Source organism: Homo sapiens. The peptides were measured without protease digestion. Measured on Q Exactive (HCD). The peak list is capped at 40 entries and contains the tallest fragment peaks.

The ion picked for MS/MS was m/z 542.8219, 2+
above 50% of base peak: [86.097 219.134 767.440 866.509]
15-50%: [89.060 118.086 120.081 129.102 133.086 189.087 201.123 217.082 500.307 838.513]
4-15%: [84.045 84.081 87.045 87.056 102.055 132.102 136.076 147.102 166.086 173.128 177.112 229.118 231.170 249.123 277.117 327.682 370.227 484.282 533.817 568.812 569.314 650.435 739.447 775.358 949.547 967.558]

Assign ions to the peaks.
E-H2O immonium at 84.045; L/I immonium at 86.097; E immonium at 102.055; y1 at 118.086; a2 at 189.087; y2-H2O at 201.123; b2 at 217.082; y2 at 219.134; b6++ at 327.682; b9++ at 484.282; p-H2O++ at 533.817; a7 at 739.447; b7 at 767.440; a8 at 838.513; b8 at 866.509; b9-H2O at 949.547; b9 at 967.558

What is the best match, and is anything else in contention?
{"SEIRAPIVTV": "firm"}